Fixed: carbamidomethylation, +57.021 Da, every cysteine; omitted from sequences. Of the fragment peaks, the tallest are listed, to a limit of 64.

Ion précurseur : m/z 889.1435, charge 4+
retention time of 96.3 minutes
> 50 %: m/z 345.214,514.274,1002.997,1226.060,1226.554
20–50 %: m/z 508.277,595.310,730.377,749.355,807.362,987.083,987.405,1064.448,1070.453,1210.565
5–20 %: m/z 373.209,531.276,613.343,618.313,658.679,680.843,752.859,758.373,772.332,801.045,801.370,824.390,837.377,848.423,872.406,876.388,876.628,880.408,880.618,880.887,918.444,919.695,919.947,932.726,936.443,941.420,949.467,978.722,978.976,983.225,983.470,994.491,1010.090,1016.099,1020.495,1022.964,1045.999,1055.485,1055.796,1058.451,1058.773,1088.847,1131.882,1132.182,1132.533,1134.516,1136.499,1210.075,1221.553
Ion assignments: y3 (345.214), y4 (508.277), y5 (595.310), y6 (758.373), y7 (872.406), y9 (1134.516), y10 (1221.553), b17^2 (941.420), b18^2 (1022.964), b22^3 (807.362), b25^3 (932.726), b26^3 (987.083), b27^3 (1016.099), b28^3 (1070.453), b30^3 (1136.499)
Sequence: KTEMGRFNISPDEDSSSYSSNSDFNYSYPTK
Assignment confidence: 90%
Modifications: none
Monoisotopic mass: 3552.5263 Da
Bonds covered: 10 of 30
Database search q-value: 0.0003
Protein match: Sodium-coupled neutral amino acid symporter 2 (Slc38a2, Q8CFE6)
Species: Mus musculus
Observed mass: 3552.545 Da
Residues whose order the peaks leave open: K1-S17, S19-N21, D23-F24, P29-T30

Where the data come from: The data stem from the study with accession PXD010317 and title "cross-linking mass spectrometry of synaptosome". The sample is from Mus musculus. Experimental condition: run type: fraction series; strain: C57BL/6; material: cerebellum; extract: synaptosome fraction; treatment: DSSO cross-linking; fraction: SCX fraction 19. The digestion used trypsin. Instrument: LTQ Orbitrap Elite (fragmentation by CID).